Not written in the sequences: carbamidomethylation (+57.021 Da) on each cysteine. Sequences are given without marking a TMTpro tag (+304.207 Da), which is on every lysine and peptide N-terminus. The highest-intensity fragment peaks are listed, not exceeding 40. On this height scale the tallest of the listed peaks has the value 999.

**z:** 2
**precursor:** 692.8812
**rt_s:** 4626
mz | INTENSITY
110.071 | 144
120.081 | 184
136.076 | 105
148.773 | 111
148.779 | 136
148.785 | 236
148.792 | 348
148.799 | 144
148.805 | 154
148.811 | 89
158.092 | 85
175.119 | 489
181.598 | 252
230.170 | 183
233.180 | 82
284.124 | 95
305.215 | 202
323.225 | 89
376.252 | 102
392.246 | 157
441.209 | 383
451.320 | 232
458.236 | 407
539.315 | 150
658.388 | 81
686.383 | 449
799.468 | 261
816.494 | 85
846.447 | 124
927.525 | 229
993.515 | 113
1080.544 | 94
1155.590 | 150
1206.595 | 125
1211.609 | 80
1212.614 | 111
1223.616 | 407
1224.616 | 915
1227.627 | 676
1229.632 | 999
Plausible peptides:
- SFFLQPGER | near certain, 99%
Mods: only the fixed ones; Theoretical neutral mass: 1383.7471 Da; Share of listed intensity explained: 36%
Fragment annotation: y1 (175.119) | b3 (686.383) | y4 (458.236) | y4-NH3 (441.209) | b4 (799.468) | b5 (927.525) | intact tag (305.215) | immonium F (120.081) | b1 (392.246) | b2 (539.315) | y7 (846.447) | y8 (993.515) | internal PGE (284.124) | y1-NH3 (158.092) | a3 (658.388)

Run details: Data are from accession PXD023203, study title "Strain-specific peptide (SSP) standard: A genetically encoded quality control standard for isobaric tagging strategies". Taxon: Mus musculus. Sample details: material: liver; mixed channels: liver from 8 mouse strains (129S1/SvImJ, A/J, C57BL/6J, CAST/EiJ, NOD/ShiLtJ, NZO/HlLtJ, PWK/PhJ, WSB/EiJ). The enzyme used for digestion was trypsin. Run on Orbitrap Eclipse, fragmented with HCD.